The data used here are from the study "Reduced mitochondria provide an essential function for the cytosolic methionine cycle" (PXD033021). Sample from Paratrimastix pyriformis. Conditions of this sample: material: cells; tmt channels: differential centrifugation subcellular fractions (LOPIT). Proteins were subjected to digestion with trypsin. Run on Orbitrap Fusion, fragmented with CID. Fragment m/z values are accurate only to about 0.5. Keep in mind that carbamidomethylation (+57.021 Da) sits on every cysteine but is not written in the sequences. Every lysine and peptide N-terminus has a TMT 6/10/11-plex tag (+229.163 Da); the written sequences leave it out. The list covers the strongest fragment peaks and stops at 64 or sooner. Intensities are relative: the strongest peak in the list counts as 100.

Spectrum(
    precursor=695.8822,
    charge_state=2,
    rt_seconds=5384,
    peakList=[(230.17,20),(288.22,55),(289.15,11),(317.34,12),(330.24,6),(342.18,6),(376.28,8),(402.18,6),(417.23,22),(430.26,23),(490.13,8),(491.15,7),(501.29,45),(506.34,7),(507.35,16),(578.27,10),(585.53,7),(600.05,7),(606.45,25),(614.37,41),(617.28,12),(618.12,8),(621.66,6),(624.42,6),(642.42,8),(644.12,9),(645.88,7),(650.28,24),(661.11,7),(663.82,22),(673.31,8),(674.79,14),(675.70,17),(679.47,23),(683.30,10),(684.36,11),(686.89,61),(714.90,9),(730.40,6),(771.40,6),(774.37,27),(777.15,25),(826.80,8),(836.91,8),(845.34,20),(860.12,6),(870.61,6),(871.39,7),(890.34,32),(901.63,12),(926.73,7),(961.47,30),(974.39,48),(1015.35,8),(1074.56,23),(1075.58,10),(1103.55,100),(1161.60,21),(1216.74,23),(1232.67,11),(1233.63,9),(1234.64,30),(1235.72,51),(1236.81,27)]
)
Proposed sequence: SLAICAEELR [0.99]
Theoretical neutral mass: 1389.7489 Da
Matched intensity: 50%
Backbone bonds with an ion: 9 of 9
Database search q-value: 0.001
Source protein: Phosphoglycerate kinase (PGK, A0SNX2)
Residues: 73-82
Peak identities:
288.22,y2+
402.18,a2+
417.23,y3+
430.26,b2+
501.29,b3+
614.37,b4+
617.28,y5+
686.89,precursor-H2O++
774.37,b5+
845.34,b6+
890.34,y7+
961.47,y8+
974.39,b7+
1074.56,y9+
1075.58,y9+ 13C
1103.55,b8+
1216.74,b9+